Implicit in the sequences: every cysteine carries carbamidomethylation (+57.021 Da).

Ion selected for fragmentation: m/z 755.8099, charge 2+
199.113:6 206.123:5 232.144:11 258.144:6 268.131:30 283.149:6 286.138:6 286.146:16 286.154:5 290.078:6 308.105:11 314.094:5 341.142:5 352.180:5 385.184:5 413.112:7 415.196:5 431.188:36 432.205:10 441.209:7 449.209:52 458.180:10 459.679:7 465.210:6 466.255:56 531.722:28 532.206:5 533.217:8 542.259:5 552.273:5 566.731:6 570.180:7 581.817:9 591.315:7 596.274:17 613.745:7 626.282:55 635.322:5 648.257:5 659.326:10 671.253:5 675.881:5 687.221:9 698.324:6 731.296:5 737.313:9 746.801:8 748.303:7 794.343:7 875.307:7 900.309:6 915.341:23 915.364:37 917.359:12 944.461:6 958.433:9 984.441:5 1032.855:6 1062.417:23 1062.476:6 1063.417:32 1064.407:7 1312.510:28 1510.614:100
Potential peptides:
1. (+27.99)-VASFYCECPHGR	70%
2. (+27.99)-VASYFCECPHGR	20%
The peaks leave doubt about the order of one residue pair.
Observed mass: 1509.605 Da
Fragment ions (best match): y2 232.144; a3 258.144; b3-H2O 268.131; b3 286.138; y3-NH3 352.180; b4-H2O 415.196; y7^2 458.180; y4 466.255; b5 596.274; y5 626.282; y10-NH3^2 648.257; y6-H2O 737.313; p-H2O^2 746.801; y7 915.364; y10 1312.510; p 1510.614

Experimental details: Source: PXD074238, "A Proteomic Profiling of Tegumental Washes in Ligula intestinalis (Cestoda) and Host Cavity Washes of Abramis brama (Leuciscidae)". Recorded for this sample: extract: PBS wash with protease inhibitors. For digestion, trypsin was used. Mass spectrometer: timsTOF Pro.